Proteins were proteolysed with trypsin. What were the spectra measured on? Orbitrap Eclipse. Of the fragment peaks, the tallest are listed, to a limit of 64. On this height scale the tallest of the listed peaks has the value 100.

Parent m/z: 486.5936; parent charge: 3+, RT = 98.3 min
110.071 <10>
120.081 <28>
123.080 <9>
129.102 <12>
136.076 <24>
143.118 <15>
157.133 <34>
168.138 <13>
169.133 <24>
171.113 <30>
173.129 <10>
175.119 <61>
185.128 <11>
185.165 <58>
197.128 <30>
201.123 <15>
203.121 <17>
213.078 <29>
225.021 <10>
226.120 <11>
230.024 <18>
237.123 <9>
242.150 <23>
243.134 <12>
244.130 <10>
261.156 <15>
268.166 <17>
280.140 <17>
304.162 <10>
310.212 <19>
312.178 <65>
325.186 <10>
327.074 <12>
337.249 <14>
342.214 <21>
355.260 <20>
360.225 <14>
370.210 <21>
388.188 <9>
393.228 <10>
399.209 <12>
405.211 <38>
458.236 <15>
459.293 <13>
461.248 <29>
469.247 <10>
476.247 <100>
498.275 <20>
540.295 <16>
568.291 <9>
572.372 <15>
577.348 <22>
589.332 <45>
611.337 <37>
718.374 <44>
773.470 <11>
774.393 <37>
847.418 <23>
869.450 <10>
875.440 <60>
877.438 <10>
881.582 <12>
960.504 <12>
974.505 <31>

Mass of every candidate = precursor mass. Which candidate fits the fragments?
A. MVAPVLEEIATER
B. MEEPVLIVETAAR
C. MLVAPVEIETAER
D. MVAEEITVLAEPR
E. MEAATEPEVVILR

Best fit: A
Matched b and y ions stand at 11 for A, 1 for B, 5 for C, 2 for D and 1 for E.

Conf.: 99%
Fragment assignments:
175.119: y1+
304.162: y2+
405.211: y3+
476.247: y4+
589.332: y5+
718.374: y6+
847.418: y7+
960.504: y8+
399.209: b4+
498.275: b5+
869.450: b8+
458.236: y4-H2O+
203.121: a2+
268.166: VAP internal
310.212: PVL internal
Likely co-fragmented peptide: LGAAGLVTYALDHR (3+, m/z 486.27): b2+ 171.113, b3+ 242.150, y2+ 312.178, b5+ 370.210, y6+ 774.393, y7+ 875.440, y8+ 974.505